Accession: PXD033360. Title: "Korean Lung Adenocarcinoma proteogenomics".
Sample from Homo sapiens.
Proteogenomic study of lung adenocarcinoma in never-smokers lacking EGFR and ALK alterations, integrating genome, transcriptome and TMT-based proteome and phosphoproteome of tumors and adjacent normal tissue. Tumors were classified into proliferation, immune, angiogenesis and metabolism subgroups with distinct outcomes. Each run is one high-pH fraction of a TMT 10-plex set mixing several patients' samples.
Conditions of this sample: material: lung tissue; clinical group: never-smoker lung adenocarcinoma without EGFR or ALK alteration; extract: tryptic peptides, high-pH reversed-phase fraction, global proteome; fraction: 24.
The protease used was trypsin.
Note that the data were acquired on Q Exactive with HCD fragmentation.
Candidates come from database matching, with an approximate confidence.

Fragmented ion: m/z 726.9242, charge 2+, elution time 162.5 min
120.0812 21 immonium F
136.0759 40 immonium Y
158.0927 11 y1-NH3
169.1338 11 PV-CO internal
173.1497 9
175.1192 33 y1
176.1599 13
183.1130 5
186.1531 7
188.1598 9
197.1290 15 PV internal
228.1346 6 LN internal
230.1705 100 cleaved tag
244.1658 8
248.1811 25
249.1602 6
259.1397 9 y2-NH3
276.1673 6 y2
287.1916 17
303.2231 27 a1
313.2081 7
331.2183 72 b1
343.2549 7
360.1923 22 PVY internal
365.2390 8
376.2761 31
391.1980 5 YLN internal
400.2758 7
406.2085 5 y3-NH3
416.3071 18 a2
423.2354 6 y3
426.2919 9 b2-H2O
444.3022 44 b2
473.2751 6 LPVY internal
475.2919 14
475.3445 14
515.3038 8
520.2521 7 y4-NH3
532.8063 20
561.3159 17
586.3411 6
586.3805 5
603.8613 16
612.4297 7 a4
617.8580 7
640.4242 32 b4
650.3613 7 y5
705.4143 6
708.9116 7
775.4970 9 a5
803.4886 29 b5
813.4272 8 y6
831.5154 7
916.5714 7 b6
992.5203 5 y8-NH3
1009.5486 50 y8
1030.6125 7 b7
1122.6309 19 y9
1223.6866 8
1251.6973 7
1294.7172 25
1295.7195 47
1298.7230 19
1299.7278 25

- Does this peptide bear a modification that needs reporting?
  Yes, the peptide is modified: a TMT 6/10/11-plex tag on the N-terminus.

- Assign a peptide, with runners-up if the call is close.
  (tmt)-TLPVYLNFTR, 99%

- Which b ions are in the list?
  b1, b2, b4, b5, b6 and b7.